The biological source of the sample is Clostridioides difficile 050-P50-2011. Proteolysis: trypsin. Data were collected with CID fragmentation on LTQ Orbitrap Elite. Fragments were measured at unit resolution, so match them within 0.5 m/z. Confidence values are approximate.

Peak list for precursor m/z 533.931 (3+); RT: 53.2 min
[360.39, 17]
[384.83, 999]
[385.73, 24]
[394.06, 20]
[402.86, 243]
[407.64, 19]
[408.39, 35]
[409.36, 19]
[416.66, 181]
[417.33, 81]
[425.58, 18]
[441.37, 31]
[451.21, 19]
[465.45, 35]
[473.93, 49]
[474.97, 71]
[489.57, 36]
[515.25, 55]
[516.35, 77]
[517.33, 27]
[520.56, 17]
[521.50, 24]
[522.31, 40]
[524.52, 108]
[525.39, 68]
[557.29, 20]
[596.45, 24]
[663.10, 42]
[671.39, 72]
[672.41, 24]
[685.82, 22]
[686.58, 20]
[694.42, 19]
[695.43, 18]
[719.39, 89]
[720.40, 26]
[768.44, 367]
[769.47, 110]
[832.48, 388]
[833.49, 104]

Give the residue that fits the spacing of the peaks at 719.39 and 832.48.
Gap 113.09: leucine or isoleucine (L/I), residue mass 113.08.

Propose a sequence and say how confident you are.
FQKADEIPFDYAR (almost certain)

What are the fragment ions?
  384.83 y6++
  832.48 b7+
  768.44 y6+
  416.66 b7++
  769.47 y6+ isotope
  833.49 b7+ isotope
  719.39 b6+
  671.39 y5+
  663.10 y11++
  465.45 b8++
  441.37 y7++
  720.40 b6+ isotope
  672.41 y5+ isotope
  596.45 b10++

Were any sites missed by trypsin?
Missed sites: 1, after K3.

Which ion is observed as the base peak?
m/z 384.83 is labelled y6++, which refers to the last 6 residues (PFDYAR), charge 2+.

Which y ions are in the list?
y5, y6, y7 and y11.

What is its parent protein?
Magnesium-transporting ATPase, P-type 1 (mgtA_2, A0AAX3GZ22), residues 411 to 423; number of other genes with the same peptide: 2.